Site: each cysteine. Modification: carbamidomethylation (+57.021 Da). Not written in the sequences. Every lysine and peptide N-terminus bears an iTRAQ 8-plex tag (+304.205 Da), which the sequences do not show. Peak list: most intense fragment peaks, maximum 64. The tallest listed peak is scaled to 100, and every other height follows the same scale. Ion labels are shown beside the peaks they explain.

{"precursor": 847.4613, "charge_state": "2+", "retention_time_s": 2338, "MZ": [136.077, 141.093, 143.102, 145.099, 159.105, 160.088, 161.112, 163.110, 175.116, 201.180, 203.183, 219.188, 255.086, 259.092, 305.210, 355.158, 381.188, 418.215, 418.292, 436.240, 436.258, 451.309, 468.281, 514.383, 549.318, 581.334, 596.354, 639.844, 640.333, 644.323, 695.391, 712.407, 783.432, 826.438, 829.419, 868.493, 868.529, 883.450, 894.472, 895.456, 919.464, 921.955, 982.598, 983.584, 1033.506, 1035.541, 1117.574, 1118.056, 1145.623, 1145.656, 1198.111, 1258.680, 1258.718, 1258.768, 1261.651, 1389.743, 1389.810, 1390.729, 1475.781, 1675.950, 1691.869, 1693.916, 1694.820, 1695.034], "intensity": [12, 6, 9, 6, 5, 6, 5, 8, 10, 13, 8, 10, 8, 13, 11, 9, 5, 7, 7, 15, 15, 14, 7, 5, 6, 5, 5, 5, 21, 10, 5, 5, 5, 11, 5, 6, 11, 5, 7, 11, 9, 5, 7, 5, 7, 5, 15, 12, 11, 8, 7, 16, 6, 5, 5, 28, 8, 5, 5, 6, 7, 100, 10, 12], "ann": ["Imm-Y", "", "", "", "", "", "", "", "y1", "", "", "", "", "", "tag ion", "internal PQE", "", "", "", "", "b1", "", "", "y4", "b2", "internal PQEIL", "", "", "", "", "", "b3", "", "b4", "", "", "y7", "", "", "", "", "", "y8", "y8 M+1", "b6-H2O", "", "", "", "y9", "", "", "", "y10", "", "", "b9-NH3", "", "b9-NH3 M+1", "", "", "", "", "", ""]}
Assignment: MLYNPQEILLR (0.99)
Monoisotopic mass: 1692.9540 Da
Error: -27.1 ppm
Bond coverage: 6 of 10
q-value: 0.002
Observed mass: 1692.908 Da
Order not shown by the fragments: P5-E7
Another precursor seems to contribute: YQVSYVVDLRDHLPEWGR/3 at m/z 846.09, with 418.215 (y3), 644.323 (y5), 894.472 (y7), 1258.680 (b8)

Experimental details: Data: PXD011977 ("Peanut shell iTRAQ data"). The biological source of the sample is Arachis hypogaea. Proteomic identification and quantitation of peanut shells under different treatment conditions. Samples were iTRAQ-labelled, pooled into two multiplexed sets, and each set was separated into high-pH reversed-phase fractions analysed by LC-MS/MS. Experimental condition: run type: fraction series; material: shell; extract: high-pH reversed-phase peptide fraction; itraq channels: mixed treatment conditions. Enzymatic digestion was performed using trypsin. The measurements were made on TripleTOF 5600.